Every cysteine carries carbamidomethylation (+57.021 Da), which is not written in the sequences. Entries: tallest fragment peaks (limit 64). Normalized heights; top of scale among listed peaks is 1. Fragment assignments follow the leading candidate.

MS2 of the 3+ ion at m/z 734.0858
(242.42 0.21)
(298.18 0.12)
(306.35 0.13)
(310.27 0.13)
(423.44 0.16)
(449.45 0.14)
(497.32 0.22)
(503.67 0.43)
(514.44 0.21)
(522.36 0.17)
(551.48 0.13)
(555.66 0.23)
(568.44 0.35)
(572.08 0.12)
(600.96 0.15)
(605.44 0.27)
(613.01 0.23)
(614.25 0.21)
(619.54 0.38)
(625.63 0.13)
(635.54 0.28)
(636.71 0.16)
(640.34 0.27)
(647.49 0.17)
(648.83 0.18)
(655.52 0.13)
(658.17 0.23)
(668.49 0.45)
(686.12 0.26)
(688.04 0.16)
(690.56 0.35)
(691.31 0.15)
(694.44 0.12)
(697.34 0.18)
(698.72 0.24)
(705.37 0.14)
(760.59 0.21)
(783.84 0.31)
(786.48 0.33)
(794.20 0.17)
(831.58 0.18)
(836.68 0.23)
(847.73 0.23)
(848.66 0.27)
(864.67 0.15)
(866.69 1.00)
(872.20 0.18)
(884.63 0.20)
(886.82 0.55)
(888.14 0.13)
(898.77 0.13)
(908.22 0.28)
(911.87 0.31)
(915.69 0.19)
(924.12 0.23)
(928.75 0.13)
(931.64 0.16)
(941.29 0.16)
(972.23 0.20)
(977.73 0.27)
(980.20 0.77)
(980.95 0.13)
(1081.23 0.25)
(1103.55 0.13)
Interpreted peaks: 242.42 (b2), 423.44 (y3), 522.36 (y4), 635.54 (y5), 668.49 (b6), 783.84 (b14^2), 847.73 (y7), 911.87 (b8), 928.75 (y8-H2O), 980.20 (y17^2)
First choice: LKIDTPDKVDEVIVLVFEK, probability 0.90
Formula: C102H170N22O31
Precursor error: -2.1 ppm
Cleavages seen: 7 of 18
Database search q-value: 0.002
Source protein: Eukaryotic translation initiation factor 4G1, isoform B (eIF4G1, A8DZ29)
Species: Drosophila melanogaster

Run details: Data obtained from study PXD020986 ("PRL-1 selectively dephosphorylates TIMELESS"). Source organism: Drosophila melanogaster. Experimental condition: strain: S2; material: cells, immunoprecipitated gel band. Enzymatic digestion was performed using trypsin. Tandem mass spectra were obtained on LTQ Orbitrap Elite by means of CID fragmentation. Fragment tolerance: 0.5 m/z.